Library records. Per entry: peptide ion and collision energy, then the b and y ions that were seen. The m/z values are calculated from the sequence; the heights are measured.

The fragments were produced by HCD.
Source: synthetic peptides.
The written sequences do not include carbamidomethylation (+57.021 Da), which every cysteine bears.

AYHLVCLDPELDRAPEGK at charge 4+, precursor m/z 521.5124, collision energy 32
147.113	32	y(1)
204.134	31	y(2)
243.129	3	b(4) 2+
329.188	16	y(6) 2+
371.196	51	y(10) 3+
372.167	14	b(3)
372.679	19	b(6) 2+
429.221	1	b(7) 2+
430.230	14	y(4)
443.243	12	y(8) 2+
485.251	24	b(4)
486.734	3	b(8) 2+
501.267	6	y(5)
507.764	7	y(9) 2+
528.261	2	b(13) 3+
556.291	100	y(10) 2+
584.319	25	b(5)
613.804	16	y(11) 2+
627.305	6	b(16) 3+
656.324	1	b(11) 2+
744.350	16	b(6)
750.362	1	y(13) 2+
772.395	6	y(7)
856.438	3	y(15) 2+
857.434	10	b(7)
885.479	11	y(8)
972.461	1	b(8)
1014.521	7	y(9)
1111.574	3	y(10)

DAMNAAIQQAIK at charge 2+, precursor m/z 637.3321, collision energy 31
147.113	56	y(1)
187.071	70	b(2)
260.197	27	y(2)
318.112	27	b(3)
331.234	19	y(3)
386.240	1	y(7) 2+
432.155	15	b(4)
459.293	20	y(4)
503.192	26	b(5)
574.229	13	b(6)
587.351	39	y(5)
687.313	2	b(7)
700.435	78	y(6)
771.472	100	y(7)
842.509	66	y(8)
943.430	6	b(9)
956.552	54	y(9)
1014.467	3	b(10)
1087.593	6	y(10)
1127.551	1	b(11)

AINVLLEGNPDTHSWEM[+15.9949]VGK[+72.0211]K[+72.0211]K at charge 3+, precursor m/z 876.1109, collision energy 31
147.113	54	y(1)
185.128	78	b(2)
299.171	100	b(3)
347.229	40	y(2)
398.240	49	b(4)
511.324	27	b(5)
547.345	1	y(3)
604.366	26	y(4)
695.345	4	y(10) 2+
745.869	9	y(11) 2+
753.451	1	b(7)
803.383	6	y(12) 2+
810.472	5	b(8)
850.470	8	y(6)
851.909	20	y(13) 2+
908.930	13	y(14) 2+
937.441	34	y(15) 2+
962.449	3	b(17) 2+
979.513	11	y(7)
1001.962	31	y(16) 2+
1040.494	2	b(19) 2+
1058.504	33	y(17) 2+
1115.046	7	y(18) 2+
1164.581	1	y(19) 2+
1221.602	7	y(20) 2+
1240.610	2	b(21) 2+
1252.624	7	y(9)
1374.701	7	b(13)
1605.758	2	y(12)
1647.812	3	b(15)
1702.811	6	y(13)
1923.891	1	b(17)

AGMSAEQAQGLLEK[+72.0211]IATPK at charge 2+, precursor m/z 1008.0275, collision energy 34
147.113	32	y(1)
244.166	100	y(2)
260.106	18	b(3)
345.213	44	y(3)
347.138	15	b(4)
416.250	35	y(4)
418.175	18	b(5)
529.334	33	y(5)
547.218	22	b(6)
675.277	17	b(7)
729.451	46	y(6)
746.314	23	b(8)
858.493	33	y(7)
971.577	35	y(8)
1084.661	21	y(9)
1141.683	97	y(10)
1269.741	64	y(11)
1340.778	85	y(12)
1468.837	30	y(13)
1597.880	35	y(14)

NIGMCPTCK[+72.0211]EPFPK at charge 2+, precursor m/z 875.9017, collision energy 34
147.113	22	y(1)
228.134	100	b(2)
244.166	60	y(2)
285.156	55	b(3)
488.287	28	y(4)
1078.524	15	y(8)

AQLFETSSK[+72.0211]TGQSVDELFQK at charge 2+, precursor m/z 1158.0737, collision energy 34
147.113	14	y(1)
200.103	100	b(2)
275.171	15	y(2)
313.187	40	b(3)
422.240	20	y(3)
535.324	19	y(4)
779.393	16	y(6)
965.494	12	y(8)
1251.622	19	y(11)
1538.770	11	y(13)